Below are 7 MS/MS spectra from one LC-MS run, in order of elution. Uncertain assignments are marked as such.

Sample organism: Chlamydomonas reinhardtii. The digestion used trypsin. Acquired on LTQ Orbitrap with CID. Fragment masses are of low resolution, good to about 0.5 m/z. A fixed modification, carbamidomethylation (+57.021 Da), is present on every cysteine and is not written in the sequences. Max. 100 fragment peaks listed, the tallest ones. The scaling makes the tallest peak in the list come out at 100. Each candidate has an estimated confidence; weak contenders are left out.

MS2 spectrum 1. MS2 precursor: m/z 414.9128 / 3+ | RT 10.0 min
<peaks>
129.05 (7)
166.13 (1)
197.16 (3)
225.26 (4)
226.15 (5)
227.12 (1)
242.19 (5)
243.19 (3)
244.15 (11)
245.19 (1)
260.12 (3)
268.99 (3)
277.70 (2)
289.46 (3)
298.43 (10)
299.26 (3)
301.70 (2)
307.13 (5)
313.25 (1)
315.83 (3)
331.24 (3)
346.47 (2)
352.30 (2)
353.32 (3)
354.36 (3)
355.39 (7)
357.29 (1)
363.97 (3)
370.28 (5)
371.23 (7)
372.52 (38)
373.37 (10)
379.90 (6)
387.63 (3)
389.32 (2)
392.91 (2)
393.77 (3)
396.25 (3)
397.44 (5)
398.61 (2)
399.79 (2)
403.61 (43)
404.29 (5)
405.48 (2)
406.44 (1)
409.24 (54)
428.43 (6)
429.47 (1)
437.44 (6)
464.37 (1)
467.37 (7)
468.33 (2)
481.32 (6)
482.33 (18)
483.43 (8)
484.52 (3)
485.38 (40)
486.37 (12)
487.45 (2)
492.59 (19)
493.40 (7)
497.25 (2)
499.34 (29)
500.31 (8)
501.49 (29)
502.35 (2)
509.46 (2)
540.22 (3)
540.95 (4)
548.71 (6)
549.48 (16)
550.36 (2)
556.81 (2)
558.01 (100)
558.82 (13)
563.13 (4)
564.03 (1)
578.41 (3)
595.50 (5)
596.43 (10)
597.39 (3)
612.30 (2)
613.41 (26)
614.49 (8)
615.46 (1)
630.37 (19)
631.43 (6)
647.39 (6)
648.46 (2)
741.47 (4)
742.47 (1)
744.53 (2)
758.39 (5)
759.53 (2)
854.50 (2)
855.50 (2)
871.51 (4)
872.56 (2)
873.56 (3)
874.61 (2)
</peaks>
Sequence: KLQEMQLKPK (firm)
Modifications: none | Backbone bonds with an ion: 8 of 9 | Source protein: rRNA 2'-O-methyltransferase fibrillarin (CHLRE_02g077300v5, A8IA86)
Peak identities: y2-H2O (226.15), b2 (242.19), y2 (244.15), b5^2 (315.83), b3 (370.28), y9^3 or y6^2 (372.52), prec-H2O^3 (409.24), y4-H2O (467.37), y4-H2O M+1 (468.33), b4-H2O (481.32), b4-NH3 (482.33), y4 (485.38), y4 M+1 (486.37), b4 (499.34), y8^2 (501.49), y9^2 (558.01), y5-NH3 (596.43), y5-NH3 M+1 (597.39), b5-H2O (612.30), y5 (613.41), y5 M+1 (614.49), b5 (630.37), b5 M+1 (631.43), y6 (744.53), b6 (758.39), b6 M+1 (759.53), b7 (871.51), b7 M+1 (872.56), y7 (873.56), y7 M+1 (874.61)

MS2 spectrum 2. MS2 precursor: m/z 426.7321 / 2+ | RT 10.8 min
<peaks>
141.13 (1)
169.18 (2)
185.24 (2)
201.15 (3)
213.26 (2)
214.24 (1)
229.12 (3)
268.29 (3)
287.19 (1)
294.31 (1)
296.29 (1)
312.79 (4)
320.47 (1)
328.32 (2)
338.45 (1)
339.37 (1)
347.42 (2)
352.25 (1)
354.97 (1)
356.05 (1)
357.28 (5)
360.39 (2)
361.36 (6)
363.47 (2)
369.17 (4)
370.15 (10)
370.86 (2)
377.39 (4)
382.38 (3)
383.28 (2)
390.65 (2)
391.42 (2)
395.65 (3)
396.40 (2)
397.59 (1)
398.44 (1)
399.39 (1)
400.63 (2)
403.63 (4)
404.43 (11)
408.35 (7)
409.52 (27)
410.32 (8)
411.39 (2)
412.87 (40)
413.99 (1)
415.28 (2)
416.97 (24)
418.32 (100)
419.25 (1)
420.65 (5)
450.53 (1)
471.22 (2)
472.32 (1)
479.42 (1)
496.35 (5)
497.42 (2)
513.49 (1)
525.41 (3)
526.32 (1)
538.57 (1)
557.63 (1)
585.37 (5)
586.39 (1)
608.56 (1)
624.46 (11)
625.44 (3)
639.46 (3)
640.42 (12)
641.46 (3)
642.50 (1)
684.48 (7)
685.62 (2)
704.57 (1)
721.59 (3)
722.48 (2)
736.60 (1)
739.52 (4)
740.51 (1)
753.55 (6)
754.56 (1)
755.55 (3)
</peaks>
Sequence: DIKSAYR (fair)
Peak identities: a2 (201.15), b2 (229.12), y5^2 (312.79), b3 (357.28), y3 (409.52), y4 (496.35), y5 (624.46), y5 M+1 (625.44)

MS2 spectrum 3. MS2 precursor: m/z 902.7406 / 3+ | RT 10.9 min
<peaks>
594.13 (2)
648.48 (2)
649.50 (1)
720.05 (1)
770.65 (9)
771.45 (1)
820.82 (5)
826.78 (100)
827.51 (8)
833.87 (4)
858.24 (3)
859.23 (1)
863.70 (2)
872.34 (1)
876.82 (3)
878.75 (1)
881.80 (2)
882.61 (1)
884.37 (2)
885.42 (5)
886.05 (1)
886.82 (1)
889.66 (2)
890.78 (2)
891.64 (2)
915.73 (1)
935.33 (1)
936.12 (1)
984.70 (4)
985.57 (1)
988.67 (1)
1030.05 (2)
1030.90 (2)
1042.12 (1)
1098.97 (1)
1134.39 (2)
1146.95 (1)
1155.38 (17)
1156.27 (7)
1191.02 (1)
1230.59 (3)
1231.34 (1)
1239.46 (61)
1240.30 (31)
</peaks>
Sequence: TQPAPEDSKWQHDMYEDHAPAPR (good)
Modifications: none | Backbone bonds with an ion: 5 of 22 | Source protein: RRM domain-containing protein (CHLRE_10g462250v5, A0A2K3DBZ4)
Peak identities: y6 (648.48), y6 M+1 (649.50), y19^3 (770.65), b14^2 or y21^3 (826.78), y14^2 (876.82), y16^2 (984.70), y19^2 (1155.38), y21^2 (1239.46)

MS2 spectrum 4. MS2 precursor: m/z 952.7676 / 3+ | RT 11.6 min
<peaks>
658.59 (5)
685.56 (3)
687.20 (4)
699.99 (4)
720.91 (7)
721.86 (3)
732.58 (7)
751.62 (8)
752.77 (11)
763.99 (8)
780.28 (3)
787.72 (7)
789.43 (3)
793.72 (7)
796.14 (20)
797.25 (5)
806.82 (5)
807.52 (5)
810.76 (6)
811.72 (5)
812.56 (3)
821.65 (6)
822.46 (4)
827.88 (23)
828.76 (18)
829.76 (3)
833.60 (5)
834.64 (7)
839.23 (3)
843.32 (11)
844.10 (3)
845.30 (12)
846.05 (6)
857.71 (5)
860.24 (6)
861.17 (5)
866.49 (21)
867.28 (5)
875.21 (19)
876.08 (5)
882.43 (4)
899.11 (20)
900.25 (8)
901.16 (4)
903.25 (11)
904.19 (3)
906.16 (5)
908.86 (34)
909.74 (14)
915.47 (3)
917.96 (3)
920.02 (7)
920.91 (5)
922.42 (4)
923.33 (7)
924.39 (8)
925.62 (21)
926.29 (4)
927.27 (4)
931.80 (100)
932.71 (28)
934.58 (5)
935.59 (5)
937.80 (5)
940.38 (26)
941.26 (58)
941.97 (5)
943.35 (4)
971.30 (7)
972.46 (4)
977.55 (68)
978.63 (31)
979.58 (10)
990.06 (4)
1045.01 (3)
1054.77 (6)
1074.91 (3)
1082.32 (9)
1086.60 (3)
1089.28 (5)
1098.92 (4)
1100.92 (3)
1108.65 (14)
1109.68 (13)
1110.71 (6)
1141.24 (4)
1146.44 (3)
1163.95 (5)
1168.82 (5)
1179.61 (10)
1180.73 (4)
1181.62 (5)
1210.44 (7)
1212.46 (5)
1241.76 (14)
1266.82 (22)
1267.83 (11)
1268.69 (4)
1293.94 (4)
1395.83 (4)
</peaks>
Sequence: YPDHM(+15.99)KQHDFFKSAMPEGYVQER (good)
Modifications: oxidation on M5 | Backbone bonds with an ion: 8 of 22 | Source protein: Green fluorescent protein (GFP, P42212)
Peak identities: y6 (751.62), b12^2 (796.14), y20^3 (827.88), y14^2 (845.30), b14^2 (875.21), b15-H2O^2 (931.80), b15^2 (940.38), y8 (977.55), y8 M+1 (978.63), b18^2 (1082.32), y9 (1108.65), y9 M+1 (1109.68), y10 (1179.61), y10 M+1 (1180.73), y11 (1266.82), y11 M+1 (1267.83)

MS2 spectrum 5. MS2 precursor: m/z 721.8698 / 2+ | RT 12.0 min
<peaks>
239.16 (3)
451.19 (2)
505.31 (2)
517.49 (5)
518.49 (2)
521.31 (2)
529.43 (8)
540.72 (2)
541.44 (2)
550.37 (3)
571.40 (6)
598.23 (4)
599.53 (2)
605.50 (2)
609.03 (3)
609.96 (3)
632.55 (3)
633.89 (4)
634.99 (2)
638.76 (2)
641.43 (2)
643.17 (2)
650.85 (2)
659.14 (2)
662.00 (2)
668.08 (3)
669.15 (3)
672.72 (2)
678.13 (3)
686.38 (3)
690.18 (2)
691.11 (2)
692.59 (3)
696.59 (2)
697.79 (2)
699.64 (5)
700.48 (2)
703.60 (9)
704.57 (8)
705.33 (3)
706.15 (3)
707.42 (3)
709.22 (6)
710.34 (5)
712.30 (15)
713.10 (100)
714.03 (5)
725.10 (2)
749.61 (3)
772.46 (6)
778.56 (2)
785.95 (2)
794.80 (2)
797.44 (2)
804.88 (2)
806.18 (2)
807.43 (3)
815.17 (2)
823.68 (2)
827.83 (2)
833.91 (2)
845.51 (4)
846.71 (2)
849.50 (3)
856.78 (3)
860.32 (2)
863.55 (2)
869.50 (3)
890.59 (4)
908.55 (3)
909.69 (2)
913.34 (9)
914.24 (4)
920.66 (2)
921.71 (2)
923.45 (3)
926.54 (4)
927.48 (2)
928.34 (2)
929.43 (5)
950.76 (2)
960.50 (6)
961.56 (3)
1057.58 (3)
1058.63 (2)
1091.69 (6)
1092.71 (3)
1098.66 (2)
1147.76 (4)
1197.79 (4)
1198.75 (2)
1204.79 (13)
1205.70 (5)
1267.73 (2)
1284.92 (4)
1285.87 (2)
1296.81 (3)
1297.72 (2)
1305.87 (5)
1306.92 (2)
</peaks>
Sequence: HTIMDNVDTAVVK (firm)
Modifications: none | Backbone bonds with an ion: 10 of 12 | Source protein: Uncharacterized protein (CHLRE_09g405050v5, A0A2K3DCJ3)
Peak identities: b2 (239.16), y5 (517.49), y5 M+1 (518.49), y6 (632.55), b6 (712.30), prec-H2O^2 (713.10), y8 (845.51), y8 M+1 (846.71), b8-H2O (908.55), b8-H2O M+1 (909.69), b8 (926.54), b8 M+1 (927.48), y10 (1091.69), y10 M+1 (1092.71), b10 (1098.66), b11 (1197.79), b11 M+1 (1198.75), y11 (1204.79), y11 M+1 (1205.70), b12 (1296.81), b12 M+1 (1297.72), y12 (1305.87), y12 M+1 (1306.92)

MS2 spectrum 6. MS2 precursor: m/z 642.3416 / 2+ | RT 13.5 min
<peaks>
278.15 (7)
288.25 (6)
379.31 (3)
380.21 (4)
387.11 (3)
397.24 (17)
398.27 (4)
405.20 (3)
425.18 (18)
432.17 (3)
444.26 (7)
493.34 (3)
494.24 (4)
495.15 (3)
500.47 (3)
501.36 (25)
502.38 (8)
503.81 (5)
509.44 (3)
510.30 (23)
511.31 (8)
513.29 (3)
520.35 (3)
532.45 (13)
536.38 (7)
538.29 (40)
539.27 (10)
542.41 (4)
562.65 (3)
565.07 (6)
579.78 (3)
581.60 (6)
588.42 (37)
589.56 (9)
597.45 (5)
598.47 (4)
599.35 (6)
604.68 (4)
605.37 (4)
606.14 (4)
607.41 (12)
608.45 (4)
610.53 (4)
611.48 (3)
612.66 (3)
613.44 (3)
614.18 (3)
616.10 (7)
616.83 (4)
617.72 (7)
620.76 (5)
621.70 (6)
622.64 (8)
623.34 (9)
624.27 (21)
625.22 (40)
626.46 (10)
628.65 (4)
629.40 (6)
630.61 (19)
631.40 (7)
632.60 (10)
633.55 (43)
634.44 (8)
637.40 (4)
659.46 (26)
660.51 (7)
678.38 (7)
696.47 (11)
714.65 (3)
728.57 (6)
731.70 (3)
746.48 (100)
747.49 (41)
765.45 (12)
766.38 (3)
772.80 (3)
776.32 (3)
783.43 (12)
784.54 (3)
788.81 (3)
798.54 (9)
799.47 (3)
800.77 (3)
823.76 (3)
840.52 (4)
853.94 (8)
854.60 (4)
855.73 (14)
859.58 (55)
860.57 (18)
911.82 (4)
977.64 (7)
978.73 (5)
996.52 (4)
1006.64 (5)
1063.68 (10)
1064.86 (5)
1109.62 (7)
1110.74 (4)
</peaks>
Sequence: GYGFISASGGVLR (firm)
Modifications: none | Backbone bonds with an ion: 10 of 12 | Source protein: Pherophorin domain-containing protein (CHLRE_04g221450v5, A0A2K3DUA6)
Peak identities: b3 (278.15), y2 (288.25), a4 (397.24), b4 (425.18), y4 (444.26), y5 (501.36), y5 M+1 (502.38), a5 (510.30), b5-H2O (520.35), y11^2 (532.45), b5 (538.29), b5 M+1 (539.27), y6 (588.42), y6 M+1 (589.56), b6-H2O (607.41), b6-H2O M+1 (608.45), b6 (625.22), prec-H2O^2 (633.55), y7 (659.46), y7 M+1 (660.51), b7-H2O (678.38), b7 (696.47), y8 (746.48), y8 M+1 (747.49), b8-H2O (765.45), b8-H2O M+1 (766.38), b8 (783.43), b8 M+1 (784.54), b9 (840.52), y9 (859.58), y9 M+1 (860.57), b11 (996.52), y10 (1006.64), y11 (1063.68), y11 M+1 (1064.86), b12 (1109.62), b12 M+1 (1110.74)

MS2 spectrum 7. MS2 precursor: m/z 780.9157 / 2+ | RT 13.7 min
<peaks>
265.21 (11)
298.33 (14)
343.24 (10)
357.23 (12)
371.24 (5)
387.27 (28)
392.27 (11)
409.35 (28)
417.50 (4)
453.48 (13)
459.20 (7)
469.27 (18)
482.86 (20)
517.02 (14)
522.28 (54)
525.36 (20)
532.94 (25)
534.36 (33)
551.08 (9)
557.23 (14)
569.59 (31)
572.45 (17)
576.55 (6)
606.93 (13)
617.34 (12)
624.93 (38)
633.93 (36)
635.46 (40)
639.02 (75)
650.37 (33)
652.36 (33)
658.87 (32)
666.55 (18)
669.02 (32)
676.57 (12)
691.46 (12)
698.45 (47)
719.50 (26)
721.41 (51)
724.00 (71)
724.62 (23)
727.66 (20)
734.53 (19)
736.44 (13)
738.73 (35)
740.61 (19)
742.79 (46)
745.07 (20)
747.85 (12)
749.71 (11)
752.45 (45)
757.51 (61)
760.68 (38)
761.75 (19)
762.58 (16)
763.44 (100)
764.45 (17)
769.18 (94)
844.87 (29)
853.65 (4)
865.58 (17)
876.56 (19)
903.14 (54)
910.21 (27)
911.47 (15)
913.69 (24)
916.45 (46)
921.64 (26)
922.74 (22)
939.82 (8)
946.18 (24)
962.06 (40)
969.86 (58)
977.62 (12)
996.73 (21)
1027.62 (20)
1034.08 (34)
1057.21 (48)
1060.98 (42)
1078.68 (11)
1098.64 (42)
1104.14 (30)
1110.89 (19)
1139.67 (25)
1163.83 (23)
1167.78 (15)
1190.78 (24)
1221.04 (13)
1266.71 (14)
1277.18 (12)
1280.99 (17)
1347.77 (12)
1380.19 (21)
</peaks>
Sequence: unassigned